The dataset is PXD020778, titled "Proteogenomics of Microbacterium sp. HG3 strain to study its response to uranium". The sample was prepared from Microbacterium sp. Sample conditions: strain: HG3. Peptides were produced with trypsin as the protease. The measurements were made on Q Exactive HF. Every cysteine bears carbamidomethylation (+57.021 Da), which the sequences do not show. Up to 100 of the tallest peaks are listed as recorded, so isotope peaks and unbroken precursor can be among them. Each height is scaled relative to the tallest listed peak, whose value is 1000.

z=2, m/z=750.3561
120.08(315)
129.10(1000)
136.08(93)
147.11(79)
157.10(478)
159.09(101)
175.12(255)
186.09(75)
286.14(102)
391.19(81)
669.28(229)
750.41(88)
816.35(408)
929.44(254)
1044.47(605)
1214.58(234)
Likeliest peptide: GVEGIDLFYDESR, probability 99%
Molecular formula: C66H98N16O24
Monoisotopic mass: 1498.6940 Da
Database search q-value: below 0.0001
Ions assigned:
  175.12 y1
  391.19 y3
  669.28 y5
  816.35 y6
  929.44 y7
  1044.47 y8
  1214.58 y10
  157.10 b2
  286.14 b3
  129.10 a2
  120.08 imm. F
  136.08 imm. Y